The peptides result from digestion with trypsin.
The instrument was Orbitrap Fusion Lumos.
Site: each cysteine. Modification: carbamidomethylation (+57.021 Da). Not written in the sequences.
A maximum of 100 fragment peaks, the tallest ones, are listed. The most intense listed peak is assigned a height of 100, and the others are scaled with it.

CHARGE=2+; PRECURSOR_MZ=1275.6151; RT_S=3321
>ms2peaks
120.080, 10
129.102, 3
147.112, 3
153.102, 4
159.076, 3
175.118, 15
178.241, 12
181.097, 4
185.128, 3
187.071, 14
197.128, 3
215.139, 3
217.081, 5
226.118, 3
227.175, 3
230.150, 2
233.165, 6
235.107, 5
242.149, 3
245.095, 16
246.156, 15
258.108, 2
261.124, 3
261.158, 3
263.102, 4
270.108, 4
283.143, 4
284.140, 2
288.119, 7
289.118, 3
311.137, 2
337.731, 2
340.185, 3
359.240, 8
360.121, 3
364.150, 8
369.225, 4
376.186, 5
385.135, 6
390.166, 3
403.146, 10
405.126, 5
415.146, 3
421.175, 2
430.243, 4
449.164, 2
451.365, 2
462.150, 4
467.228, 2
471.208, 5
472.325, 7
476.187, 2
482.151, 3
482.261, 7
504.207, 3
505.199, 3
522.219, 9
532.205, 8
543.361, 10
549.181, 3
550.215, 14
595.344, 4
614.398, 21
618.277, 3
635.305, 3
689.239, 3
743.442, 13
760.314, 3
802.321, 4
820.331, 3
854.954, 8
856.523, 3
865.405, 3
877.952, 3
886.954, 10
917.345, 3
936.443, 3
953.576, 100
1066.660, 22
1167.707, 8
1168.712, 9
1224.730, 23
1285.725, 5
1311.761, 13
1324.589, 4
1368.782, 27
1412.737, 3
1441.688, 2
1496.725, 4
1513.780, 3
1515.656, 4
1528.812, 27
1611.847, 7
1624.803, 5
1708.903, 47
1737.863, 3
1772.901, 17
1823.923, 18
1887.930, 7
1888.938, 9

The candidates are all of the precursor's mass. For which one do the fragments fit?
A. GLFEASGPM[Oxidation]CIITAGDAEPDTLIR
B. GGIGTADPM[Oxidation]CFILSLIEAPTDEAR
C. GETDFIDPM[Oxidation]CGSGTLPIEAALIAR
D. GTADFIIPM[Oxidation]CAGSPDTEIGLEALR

Answer: C
Matches (b and y ions) = 2 for A, 2 for B, 22 for C and 3 for D.

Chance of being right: 99%
Interpreted peaks: 953.58 [y9], 1708.90 [y17-CH4SO], 1528.81 [y15], 1368.78 [y14], 1224.73 [y12], 1066.66 [y10], 614.40 [y6], 1823.92 [y18-CH4SO], 1772.90 [y17], 245.10 [internal-PM[Oxidation]], 246.16 [y2], 175.12 [y1], 550.22 [b5], 187.07 [b2], 743.44 [y7], 1311.76 [y13], 543.36 [y5], 403.15 [b4], 120.08 [immonium F], 886.95 [y17++], 1888.94 [y18 isotope], 522.22 [a5], 1168.71 [y11 isotope], 532.21 [b5-H2O], 364.15 [internal-TDF], 854.95 [y17-CH4SO++], 1167.71 [y11], 359.24 [y3], 1611.85 [y16-CH4SO], 482.26 [internal-PIEAA], 288.12 [b3], 1887.93 [y18], 472.33 [y4], 385.14 [b4-H2O], 233.17 [internal-FI-CO], 405.13 [internal-PM[Oxidation]C], 235.11 [internal-DF-CO], 217.08 [internal-TD], 376.19 [internal-DFI], 263.10 [internal-DF], 595.34 [internal-PIEAAL], 270.11 [b3-H2O], 462.15 [internal-PM[Oxidation]CG], 760.31 [b7-H2O], 877.95 [y17-H2O++], 549.18 [internal-PM[Oxidation]CGS], 159.08 [a2], 261.16 [internal-FI], 227.18 [internal-LI], 215.14 [internal-TL], 185.13 [internal-AL], 197.13 [internal-TL-H2O], 360.12 [internal-DPM[Oxidation]], 340.19 [internal-PIE], 856.52 [y8]